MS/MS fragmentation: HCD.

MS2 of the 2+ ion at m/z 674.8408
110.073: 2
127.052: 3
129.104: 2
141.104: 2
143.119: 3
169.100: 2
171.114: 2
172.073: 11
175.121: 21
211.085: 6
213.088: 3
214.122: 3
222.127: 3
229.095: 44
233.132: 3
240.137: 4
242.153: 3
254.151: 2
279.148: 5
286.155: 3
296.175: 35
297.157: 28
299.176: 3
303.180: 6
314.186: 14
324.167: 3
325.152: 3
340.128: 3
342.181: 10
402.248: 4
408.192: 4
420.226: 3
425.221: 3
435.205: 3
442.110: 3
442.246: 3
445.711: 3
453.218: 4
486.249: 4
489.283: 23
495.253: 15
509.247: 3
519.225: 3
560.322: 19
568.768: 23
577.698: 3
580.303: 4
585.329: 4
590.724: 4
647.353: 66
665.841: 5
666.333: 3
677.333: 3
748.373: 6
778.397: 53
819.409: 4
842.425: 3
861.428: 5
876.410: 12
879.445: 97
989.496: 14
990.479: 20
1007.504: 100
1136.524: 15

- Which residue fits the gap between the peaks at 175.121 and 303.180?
  Difference 128.059, in line with glutamine (Q) (residue mass 128.059).

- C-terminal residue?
  R, that is, arginine.

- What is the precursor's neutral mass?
  Take the m/z, subtract 1.00728, multiply what remains by 2, and you get 1347.667 Da.

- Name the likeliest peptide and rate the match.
  * GNGIQTMSASVQR, 99%

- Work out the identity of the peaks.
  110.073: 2 ?
127.052: 3 ?
129.104: 2 ?
141.104: 2 ?
143.119: 3 int. GI-CO
169.100: 2 ?
171.114: 2 int. GI
172.073: 11 b2
175.121: 21 y1
211.085: 6 b3-H2O
213.088: 3 ?
214.122: 3 ?
222.127: 3 ?
229.095: 44 b3
233.132: 3 ?
240.137: 4 ?
242.153: 3 int. IQ
254.151: 2 ?
279.148: 5 ?
286.155: 3 y2-NH3
296.175: 35 ?
297.157: 28 ?
299.176: 3 int. GIQ
303.180: 6 y2
314.186: 14 a4
324.167: 3 b4-H2O
325.152: 3 b4-NH3
340.128: 3 ?
342.181: 10 b4
402.248: 4 y3
408.192: 4 ?
420.226: 3 ?
425.221: 3 ?
435.205: 3 ?
442.110: 3 ?
442.246: 3 ?
445.711: 3 ?
453.218: 4 b5-NH3
486.249: 4 ?
489.283: 23 y4
495.253: 15 y9-H2O^2+
509.247: 3 ?
519.225: 3 ?
560.322: 19 y5
568.768: 23 ?
577.698: 3 ?
580.303: 4 y11-H2O^2+
585.329: 4 ?
590.724: 4 ?
647.353: 66 y6
665.841: 5 parent-H2O^2+
666.333: 3 parent-NH3^2+
677.333: 3 ?
748.373: 6 ?
778.397: 53 y7
819.409: 4 ?
842.425: 3 ?
861.428: 5 y8-H2O
876.410: 12 ?
879.445: 97 y8
989.496: 14 y9-H2O
990.479: 20 y9-NH3
1007.504: 100 y9
1136.524: 15 ?

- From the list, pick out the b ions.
  b2, b3 and b4.

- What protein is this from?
  Autoimmune regulator (AIRE, O43918), residues 178 to 190.

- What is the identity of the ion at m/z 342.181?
  Assignment for m/z 342.181: b4, i.e. the first 4 residues (GNGI), charge 1+.